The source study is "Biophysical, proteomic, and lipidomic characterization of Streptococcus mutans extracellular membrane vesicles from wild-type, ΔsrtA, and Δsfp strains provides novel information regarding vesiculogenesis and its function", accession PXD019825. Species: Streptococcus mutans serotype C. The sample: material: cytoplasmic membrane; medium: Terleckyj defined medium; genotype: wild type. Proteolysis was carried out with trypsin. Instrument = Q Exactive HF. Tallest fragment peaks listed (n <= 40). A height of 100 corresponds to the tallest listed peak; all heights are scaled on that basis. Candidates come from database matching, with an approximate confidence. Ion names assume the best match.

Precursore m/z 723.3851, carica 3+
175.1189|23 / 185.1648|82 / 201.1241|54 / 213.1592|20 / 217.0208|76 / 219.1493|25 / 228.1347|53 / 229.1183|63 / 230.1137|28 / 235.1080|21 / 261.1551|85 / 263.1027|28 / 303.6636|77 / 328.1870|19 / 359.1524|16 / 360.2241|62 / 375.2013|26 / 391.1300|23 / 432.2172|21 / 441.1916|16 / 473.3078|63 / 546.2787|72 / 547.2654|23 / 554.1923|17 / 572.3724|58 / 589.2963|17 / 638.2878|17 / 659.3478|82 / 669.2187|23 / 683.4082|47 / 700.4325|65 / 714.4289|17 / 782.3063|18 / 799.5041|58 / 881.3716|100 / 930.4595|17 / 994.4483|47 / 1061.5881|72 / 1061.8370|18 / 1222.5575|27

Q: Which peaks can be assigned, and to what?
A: 261.1551 y2 +NK | 360.2241 y3 +V | 473.3078 y4 +L | 572.3724 y5 +V | 700.4325 y6 +Q | 799.5041 y7 +V | 1061.5881 y9 +DF | 213.1592 b2 +VI | 328.1870 b3 +D | 638.2878 b5 +YM(+15.99) | 881.3716 b7 +QD | 994.4483 b8 +I | 1222.5575 b10 +ID | 683.4082 y6-NH3 | 930.4595 b8-CH4SO | 185.1648 a2 | 201.1241 internal ID-CO | 228.1347 internal VQ | 229.1183 internal ID | 235.1080 internal DF-CO | 263.1027 internal DF | 375.2013 internal FVQ | 391.1300 internal M(+15.99)QD | 554.1923 internal DYM(+15.99)Q

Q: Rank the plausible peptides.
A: VIDYM(+15.99)QDIIDFVQVLVNK
ID confidence: high

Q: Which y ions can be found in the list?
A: y2, y3, y4, y5, y6, y7 and y9.

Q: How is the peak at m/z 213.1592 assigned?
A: The peak at m/z 213.1592 comes from b2, that is, the first 2 residues (VI), charge 1+.

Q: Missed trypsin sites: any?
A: Count: 0.

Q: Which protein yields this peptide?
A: Cysteine--tRNA ligase (cysS, A0AAX1K1S8), residues 114 to 131.